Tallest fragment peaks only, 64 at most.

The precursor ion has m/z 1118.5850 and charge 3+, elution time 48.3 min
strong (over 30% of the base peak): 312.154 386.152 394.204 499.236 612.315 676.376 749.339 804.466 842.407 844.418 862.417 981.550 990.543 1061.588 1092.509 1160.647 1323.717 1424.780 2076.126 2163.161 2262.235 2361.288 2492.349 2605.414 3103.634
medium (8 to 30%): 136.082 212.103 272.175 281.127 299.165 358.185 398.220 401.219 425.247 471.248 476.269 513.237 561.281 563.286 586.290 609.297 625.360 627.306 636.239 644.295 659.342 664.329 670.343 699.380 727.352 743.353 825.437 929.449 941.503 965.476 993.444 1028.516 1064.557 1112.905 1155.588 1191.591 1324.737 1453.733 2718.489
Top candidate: YSPNC[Propionamide]ILMVVSNPVDILTYVAWKLSGFPR
P(correct): 99%
Mods: propionamide on C5 | Formula: C156H241N37O41S2 | Precursor mass error: -0.6 ppm | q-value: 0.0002 | From protein: L-lactate dehydrogenase (ldha, A0A8C4EFY2) | Protein positions: 135-163 | Species: Dicentrarchus labrax | Measured neutral mass: 3352.733 Da | Residues whose order the peaks leave open: Y1-S2, P3-C5, P13-L17, G26-F27, P28-R29
Explained peaks: int. PN (212.10), y2 (272.18), int. PVD (312.15), int. PNC[Propionamide] (386.15), int. C[Propionamide]IL (401.22), y4 (476.27), int. PNC[Propionamide]I (499.24), y5 (563.29), int. PNC[Propionamide]IL (612.32), b5 (636.24), y6-NH3 (659.34), y6 (676.38), int. PNC[Propionamide]ILM (743.35), b6 (749.34), y7 (804.47), b7-H2O (844.42), b7 (862.42), y17++ (981.55), y8 (990.54), b8 (993.44), y9 (1061.59), b9 (1092.51), p-NH3+++ (1112.91), y10 (1160.65), b10 (1191.59), y11 (1323.72), y12 (1424.78), y18 (2076.13), y19 (2163.16), y20 (2262.24), y21 (2361.29), y22 (2492.35), y23 (2605.41), y24 (2718.49), y27 (3103.63)

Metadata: Taxonomy: Dicentrarchus labrax. The study tests how high pressure processing (600 MPa, 25 °C, 5 min) affects the quality and shelf life of European sea bass fillets stored at 2 °C, compared with unprocessed control fillets. Label-free SWATH-MS proteomics was run on pooled myofibrillar and sarcoplasmic protein extracts from control and processed fillets after short-term and long-term storage. Peptides were produced with trypsin as the protease. MS instrument: TripleTOF 5600.